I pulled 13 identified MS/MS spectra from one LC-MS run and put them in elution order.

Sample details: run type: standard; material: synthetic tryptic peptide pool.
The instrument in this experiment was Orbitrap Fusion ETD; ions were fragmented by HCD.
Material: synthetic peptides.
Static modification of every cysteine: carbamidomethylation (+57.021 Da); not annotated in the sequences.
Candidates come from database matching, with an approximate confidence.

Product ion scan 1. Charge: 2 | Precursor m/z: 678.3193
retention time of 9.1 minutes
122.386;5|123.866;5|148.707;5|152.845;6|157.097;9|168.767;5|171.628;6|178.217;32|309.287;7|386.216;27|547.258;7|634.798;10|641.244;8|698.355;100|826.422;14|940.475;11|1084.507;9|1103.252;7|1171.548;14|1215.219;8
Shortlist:
1. SPSGSNQPTNPNR [0.99]
Labelled peaks: {"y3 +PNR": 386.22, "y6 +PTN": 698.36, "y7 +Q": 826.42, "y8 +N": 940.48, "y10 +GS": 1084.51, "y11 +S": 1171.55, "y12++ +P": 634.80, "b7-NH3": 641.24, "a2": 157.10}

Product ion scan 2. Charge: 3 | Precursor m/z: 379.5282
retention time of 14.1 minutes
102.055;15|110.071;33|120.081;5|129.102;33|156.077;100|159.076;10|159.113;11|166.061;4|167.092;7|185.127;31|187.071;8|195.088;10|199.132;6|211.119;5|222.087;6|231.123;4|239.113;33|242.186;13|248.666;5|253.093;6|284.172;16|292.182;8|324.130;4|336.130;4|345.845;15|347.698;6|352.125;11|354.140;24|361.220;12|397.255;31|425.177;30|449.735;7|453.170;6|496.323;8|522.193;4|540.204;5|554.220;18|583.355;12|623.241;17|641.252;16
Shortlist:
1. THDAESVLKH [0.99]
Labelled peaks: {"y1 +H": 156.08, "y2 +K": 284.17, "y3 +L": 397.26, "y3++": 199.13, "y4 +V": 496.32, "y4++": 248.67, "y5 +S": 583.36, "y5++": 292.18, "y8++ +DAE": 449.74, "y9+++ +H": 345.85, "b2 +TH": 239.11, "b3 +D": 354.14, "b4 +A": 425.18, "b5 +E": 554.22, "b6 +S": 641.25, "y6-H2O++": 347.70, "b3-H2O": 336.13, "b6-H2O": 623.24, "a2": 211.12, "internal DA-CO": 159.08, "internal DA": 187.07, "internal LK": 242.19, "internal HD": 253.09, "internal HDA": 324.13, "internal HDAE": 453.17, "imm E": 102.06, "imm H": 110.07}

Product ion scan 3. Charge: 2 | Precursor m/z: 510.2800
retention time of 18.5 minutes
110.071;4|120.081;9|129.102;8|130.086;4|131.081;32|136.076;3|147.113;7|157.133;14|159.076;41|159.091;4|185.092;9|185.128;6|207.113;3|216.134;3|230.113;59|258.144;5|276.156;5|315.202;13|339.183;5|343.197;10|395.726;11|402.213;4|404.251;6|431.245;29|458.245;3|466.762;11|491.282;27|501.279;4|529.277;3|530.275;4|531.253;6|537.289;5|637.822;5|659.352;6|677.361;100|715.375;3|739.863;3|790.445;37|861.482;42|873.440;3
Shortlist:
1. SAAIWSKEK [0.99]
Labelled peaks: {"y1 +K": 147.11, "y2 +E": 276.16, "y3 +K": 404.25, "y4 +S": 491.28, "y5 +W": 677.36, "y5++": 339.18, "y6 +I": 790.45, "y6++": 395.73, "y7 +A": 861.48, "y7++": 431.25, "y8++ +A": 466.76, "b2 +SA": 159.08, "b3 +A": 230.11, "b4 +I": 343.20, "b5 +W": 529.28, "b8 +SKE": 873.44, "y1-H2O": 129.10, "y1-NH3": 130.09, "y2-H2O": 258.14, "y5-H2O": 659.35, "a2": 131.08, "a4": 315.20, "p-H2O++": 501.28, "internal AI-CO": 157.13, "internal AI": 185.13, "internal SK": 216.13, "internal WSK": 402.21, "internal AIWS": 458.25, "internal WSKE": 531.25, "imm W": 159.09}

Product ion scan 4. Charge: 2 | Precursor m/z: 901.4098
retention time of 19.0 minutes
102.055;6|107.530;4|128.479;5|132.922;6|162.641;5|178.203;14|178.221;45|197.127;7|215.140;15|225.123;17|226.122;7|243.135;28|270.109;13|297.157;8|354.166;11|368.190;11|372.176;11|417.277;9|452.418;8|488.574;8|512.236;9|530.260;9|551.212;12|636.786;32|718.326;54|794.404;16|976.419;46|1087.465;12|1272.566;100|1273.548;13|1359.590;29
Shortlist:
1. ELEASPAQSGNPEETDK [0.90]
Labelled peaks: {"y6": 718.33, "y9 +SGN": 976.42, "y12 +PAQ": 1272.57, "y12++": 636.79, "y13 +S": 1359.59, "b2 +EL": 243.14, "b3 +E": 372.18, "y10-NH3": 1087.47, "b2-H2O": 225.12, "b3-H2O": 354.17, "b5-H2O": 512.24, "a1": 102.06, "a2": 215.14, "internal PAQ": 297.16, "y12 isotope": 1273.55}

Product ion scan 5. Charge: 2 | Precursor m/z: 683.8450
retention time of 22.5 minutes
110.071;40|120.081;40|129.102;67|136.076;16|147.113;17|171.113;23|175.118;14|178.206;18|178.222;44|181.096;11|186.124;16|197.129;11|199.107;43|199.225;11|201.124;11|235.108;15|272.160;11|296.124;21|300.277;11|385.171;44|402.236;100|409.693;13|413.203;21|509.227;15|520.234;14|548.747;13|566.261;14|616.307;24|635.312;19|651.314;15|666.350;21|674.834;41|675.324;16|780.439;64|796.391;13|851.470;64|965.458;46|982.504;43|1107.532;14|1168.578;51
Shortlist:
1. PTADMAGALHPSAK [0.99]
Labelled peaks: {"y1 +K": 147.11, "y4 +PSA": 402.24, "y8": 780.44, "y9 +A": 851.47, "y10 +M": 982.50, "y12 +AD": 1168.58, "y13++ +T": 635.31, "b2 +PT": 199.11, "b4 +AD": 385.17, "b10": 965.46, "y1-H2O": 129.10, "y2-NH3": 201.12, "b2-H2O": 181.10, "b12-H2O++": 566.26, "a2": 171.11, "p-H2O++": 674.83, "p-NH3++": 675.32, "imm H": 110.07}

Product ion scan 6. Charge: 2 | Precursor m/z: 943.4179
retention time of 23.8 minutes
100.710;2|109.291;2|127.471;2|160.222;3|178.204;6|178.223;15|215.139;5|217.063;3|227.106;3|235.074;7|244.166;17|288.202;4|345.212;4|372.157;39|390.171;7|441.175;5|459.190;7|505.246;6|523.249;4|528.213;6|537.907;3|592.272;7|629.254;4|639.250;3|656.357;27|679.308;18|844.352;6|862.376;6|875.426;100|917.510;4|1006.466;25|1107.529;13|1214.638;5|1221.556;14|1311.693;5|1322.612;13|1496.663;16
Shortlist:
1. EIM[Oxidation]SSTNTMPVSSCTPK [0.99]
Labelled peaks: {"y2 +PK": 244.17, "y3 +T": 345.21, "y4 +C": 505.25, "y5 +S": 592.27, "y6 +S": 679.31, "y8 +PV": 875.43, "y9 +M": 1006.47, "y10 +T": 1107.53, "y11 +N": 1221.56, "y12 +T": 1322.61, "y14 +SS": 1496.66, "b3 +EIM[Oxidation]": 390.17, "b3-H2O": 372.16, "b4-H2O": 459.19, "b8-H2O": 862.38, "a2": 215.14, "internal M[Oxidation]S-H2O": 217.06, "internal M[Oxidation]S": 235.07}

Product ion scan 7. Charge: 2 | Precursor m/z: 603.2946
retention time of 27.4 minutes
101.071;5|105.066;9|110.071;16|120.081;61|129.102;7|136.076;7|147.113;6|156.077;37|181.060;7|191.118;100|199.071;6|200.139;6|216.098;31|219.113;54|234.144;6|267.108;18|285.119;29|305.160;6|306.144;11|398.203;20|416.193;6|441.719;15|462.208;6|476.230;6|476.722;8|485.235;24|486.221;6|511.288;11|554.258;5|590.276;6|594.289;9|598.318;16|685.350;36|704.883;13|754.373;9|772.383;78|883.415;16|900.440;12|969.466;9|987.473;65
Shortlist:
1. AFSQSSSLIEH [0.99]
Labelled peaks: {"y1 +H": 156.08, "y2 +E": 285.12, "y3 +I": 398.20, "y4 +L": 511.29, "y5 +S": 598.32, "y6 +S": 685.35, "y7 +S": 772.38, "y8 +Q": 900.44, "y9 +S": 987.47, "b2 +AF": 219.11, "b3 +S": 306.14, "y2-H2O": 267.11, "y7-H2O": 754.37, "y8-NH3": 883.42, "y8-H2O++": 441.72, "y9-H2O": 969.47, "y9-H2O++": 485.24, "b4-H2O": 416.19, "a2": 191.12, "p-H2O++": 594.29, "internal SQ": 216.10, "imm Q": 101.07, "imm H": 110.07, "imm F": 120.08}

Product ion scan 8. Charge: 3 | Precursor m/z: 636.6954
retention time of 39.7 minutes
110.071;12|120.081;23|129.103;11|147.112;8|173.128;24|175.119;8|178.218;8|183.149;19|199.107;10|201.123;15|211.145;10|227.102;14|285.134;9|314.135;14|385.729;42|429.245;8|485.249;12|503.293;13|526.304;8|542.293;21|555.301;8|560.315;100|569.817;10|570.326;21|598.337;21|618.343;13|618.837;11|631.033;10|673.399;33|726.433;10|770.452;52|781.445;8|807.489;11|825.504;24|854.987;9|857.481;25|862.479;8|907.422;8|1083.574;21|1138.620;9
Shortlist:
1. IFHLKVPESSPIGSAIGR [0.90]
Labelled peaks: {"y1 +R": 175.12, "y5": 503.29, "y6 +G": 560.32, "y7 +I": 673.40, "y8 +P": 770.45, "y8++": 385.73, "y9 +S": 857.48, "y9++": 429.25, "b9++": 526.30, "b10 +S": 1138.62, "b10++": 569.82, "b11++ +P": 618.34, "internal PI-CO": 183.15, "internal PE-CO": 199.11, "internal PI": 211.15, "internal PE": 227.10, "internal FH": 285.13, "internal PES": 314.14, "imm H": 110.07, "imm F": 120.08, "b11++ isotope": 618.84}

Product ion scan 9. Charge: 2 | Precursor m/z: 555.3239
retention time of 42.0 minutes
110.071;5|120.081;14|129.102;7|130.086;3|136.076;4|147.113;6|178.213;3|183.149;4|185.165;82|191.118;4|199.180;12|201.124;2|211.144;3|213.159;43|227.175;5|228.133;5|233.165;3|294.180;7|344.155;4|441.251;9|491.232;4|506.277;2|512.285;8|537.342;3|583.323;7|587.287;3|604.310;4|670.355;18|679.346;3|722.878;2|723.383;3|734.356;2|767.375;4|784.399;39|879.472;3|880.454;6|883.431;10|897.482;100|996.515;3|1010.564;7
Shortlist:
1. VILNSAAFFK [0.99]
Labelled peaks: {"y1 +K": 147.11, "y2 +F": 294.18, "y3 +F": 441.25, "y4 +A": 512.29, "y5 +A": 583.32, "y6 +S": 670.36, "y7 +N": 784.40, "y8 +L": 897.48, "y9 +I": 1010.56, "b2 +VI": 213.16, "y1-H2O": 129.10, "y1-NH3": 130.09, "y7-NH3": 767.38, "y8-H2O": 879.47, "y8-NH3": 880.45, "a2": 185.17, "internal IL-CO": 199.18, "internal IL": 227.18, "internal LN": 228.13, "internal NSAA": 344.16, "imm F": 120.08}

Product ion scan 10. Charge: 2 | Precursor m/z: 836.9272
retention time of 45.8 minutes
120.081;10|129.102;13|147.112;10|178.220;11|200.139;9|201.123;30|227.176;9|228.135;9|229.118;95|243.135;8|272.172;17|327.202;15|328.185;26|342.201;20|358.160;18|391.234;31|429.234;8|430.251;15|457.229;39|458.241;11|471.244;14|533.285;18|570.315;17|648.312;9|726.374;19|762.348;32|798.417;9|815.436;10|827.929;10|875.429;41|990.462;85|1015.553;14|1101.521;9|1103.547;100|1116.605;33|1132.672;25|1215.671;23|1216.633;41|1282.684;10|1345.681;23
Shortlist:
1. VEVEIIDINDNFPR [0.90]
Labelled peaks: {"y2 +PR": 272.17, "y4 +NF": 533.29, "y5 +D": 648.31, "y6 +N": 762.35, "y7 +I": 875.43, "y8 +D": 990.46, "y9 +I": 1103.55, "y10 +I": 1216.63, "y11 +E": 1345.68, "b2 +VE": 229.12, "b3 +V": 328.19, "b4 +E": 457.23, "b5 +I": 570.32, "b7 +ID": 798.42, "a2": 201.12, "a4": 429.23, "p-H2O++": 827.93, "internal IN-CO": 200.14, "internal II": 227.18, "internal IN": 228.14, "internal EI": 243.14, "internal VEI": 342.20, "internal EVE": 358.16, "internal EVEI": 471.24, "imm F": 120.08}

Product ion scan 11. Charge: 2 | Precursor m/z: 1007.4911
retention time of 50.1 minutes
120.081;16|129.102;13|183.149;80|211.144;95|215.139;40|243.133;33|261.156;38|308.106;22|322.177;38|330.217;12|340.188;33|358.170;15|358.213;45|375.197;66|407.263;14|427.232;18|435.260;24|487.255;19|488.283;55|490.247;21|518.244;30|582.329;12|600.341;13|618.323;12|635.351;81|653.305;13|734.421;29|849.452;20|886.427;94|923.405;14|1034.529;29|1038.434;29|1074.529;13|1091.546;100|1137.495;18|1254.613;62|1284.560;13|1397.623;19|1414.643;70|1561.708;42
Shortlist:
1. ELPLFCYGGQDVFLNNK [0.99]
Labelled peaks: {"y2 +NK": 261.16, "y3 +N": 375.20, "y4 +L": 488.28, "y5 +F": 635.35, "y6 +V": 734.42, "y7 +D": 849.45, "y9 +GQ": 1034.53, "y10 +G": 1091.55, "y11 +Y": 1254.61, "y12 +C": 1414.64, "y13 +F": 1561.71, "y15++ +PL": 886.43, "b2 +EL": 243.13, "b3 +P": 340.19, "b5 +LF": 600.34, "y1-H2O": 129.10, "y3-NH3": 358.17, "y5-NH3": 618.32, "y10-NH3": 1074.53, "y12-NH3": 1397.62, "b3-H2O": 322.18, "b4-H2O": 435.26, "b5-H2O": 582.33, "a2": 215.14, "internal LP-CO": 183.15, "internal LP": 211.14, "internal FC": 308.11, "internal PLF": 358.21, "internal PLFC": 518.24, "imm F": 120.08}

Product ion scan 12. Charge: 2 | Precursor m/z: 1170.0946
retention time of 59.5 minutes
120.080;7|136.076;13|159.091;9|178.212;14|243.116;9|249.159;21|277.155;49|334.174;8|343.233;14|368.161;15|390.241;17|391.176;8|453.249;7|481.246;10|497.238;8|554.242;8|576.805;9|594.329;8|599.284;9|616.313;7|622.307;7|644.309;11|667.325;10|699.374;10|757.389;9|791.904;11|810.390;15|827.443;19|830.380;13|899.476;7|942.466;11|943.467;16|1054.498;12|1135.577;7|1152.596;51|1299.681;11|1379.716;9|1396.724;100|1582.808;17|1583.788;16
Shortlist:
1. IYLYGFWPFPLDQNQNPVK [0.99]
Labelled peaks: {"y3 +PVK": 343.23, "y6 +NQN": 699.37, "y7 +Q": 827.44, "y8 +D": 942.47, "y10 +PL": 1152.60, "y10++": 576.81, "y11 +F": 1299.68, "y12 +P": 1396.72, "y13 +W": 1582.81, "y13++": 791.90, "b2 +IY": 277.16, "b3 +L": 390.24, "b6 +YGF": 757.39, "b7 +W": 943.47, "y7-NH3": 810.39, "y10-NH3": 1135.58, "b11-H2O": 1379.72, "a2": 249.16, "internal LYG": 334.17, "internal YGF": 368.16, "internal GFW": 391.18, "internal LYGF": 481.25, "internal YLYG": 497.24, "internal YGFW": 554.24, "imm F": 120.08, "imm Y": 136.08, "imm W": 159.09, "y13 isotope": 1583.79}

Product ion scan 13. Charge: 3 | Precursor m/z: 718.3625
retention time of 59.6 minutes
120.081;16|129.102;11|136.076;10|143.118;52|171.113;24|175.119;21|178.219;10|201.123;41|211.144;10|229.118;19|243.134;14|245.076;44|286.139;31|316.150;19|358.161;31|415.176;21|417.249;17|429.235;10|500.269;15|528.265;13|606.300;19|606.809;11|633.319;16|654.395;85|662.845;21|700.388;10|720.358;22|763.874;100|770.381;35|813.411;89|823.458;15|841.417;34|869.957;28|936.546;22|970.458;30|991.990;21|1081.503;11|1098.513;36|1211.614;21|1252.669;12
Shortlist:
1. GLDELVSDLLQEAHTDLER [0.99]
Labelled peaks: {"y1 +R": 175.12, "y3 +LE": 417.25, "y5 +TD": 633.32, "y6 +H": 770.38, "y7 +A": 841.42, "y8 +E": 970.46, "y9 +Q": 1098.51, "y10 +L": 1211.61, "y10++": 606.30, "y11++ +L": 662.85, "y12++ +D": 720.36, "y13++ +S": 763.87, "y14++ +V": 813.41, "y15++ +L": 869.96, "y17++ +DE": 991.99, "b2 +GL": 171.11, "b3 +D": 286.14, "b4 +E": 415.18, "b5 +L": 528.27, "y9-NH3": 1081.50, "a2": 143.12, "a5": 500.27, "internal LD-CO": 201.12, "internal LD": 229.12, "internal EL": 243.13, "internal DE": 245.08, "internal SDL": 316.15, "internal LDE": 358.16, "internal ELVS": 429.24, "y10++ isotope": 606.81}